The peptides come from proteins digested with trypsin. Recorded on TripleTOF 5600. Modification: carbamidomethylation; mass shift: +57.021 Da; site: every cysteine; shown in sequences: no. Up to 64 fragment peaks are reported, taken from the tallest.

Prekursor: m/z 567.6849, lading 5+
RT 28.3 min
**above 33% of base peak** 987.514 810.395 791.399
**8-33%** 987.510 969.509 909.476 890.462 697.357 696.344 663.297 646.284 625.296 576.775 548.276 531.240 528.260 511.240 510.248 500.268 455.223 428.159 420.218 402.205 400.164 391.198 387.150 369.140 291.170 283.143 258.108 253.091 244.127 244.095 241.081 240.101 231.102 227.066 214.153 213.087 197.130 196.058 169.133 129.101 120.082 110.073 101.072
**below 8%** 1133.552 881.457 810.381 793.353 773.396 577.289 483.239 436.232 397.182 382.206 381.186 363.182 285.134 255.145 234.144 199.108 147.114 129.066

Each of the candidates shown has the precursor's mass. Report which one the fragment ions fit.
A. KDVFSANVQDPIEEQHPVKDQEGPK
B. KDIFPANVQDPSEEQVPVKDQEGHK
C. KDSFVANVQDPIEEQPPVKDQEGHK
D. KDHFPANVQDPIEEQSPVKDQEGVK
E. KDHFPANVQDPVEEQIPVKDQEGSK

Best fit: E
The number of matched b and y ions is 4 for A, 3 for B, 4 for C, 9 for D and 15 for E.

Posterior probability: 99%
Fragment matches:
101.072 → imm Q
110.073 → imm H
120.082 → imm F
129.101 → y1-H2O
147.114 → y1
234.144 → y2
244.127 → b2
283.143 → int PAN
291.170 → y3
363.182 → b3-H2O
369.140 → int EEQ-H2O
381.186 → b3
387.150 → int EEQ
397.182 → b7-NH3^2+
400.164 → int DHF
402.205 → y4-H2O
510.248 → b4-H2O
511.240 → b4-NH3
528.260 → b4
531.240 → y5-NH3
548.276 → y5
576.775 → b10^2+
625.296 → b11^2+
663.297 → y6
696.344 → b6
697.357 → int PVKDQE
791.399 → y7
793.353 → b7-NH3
810.395 → b7
890.462 → y8
969.509 → y9-H2O
987.510 → y9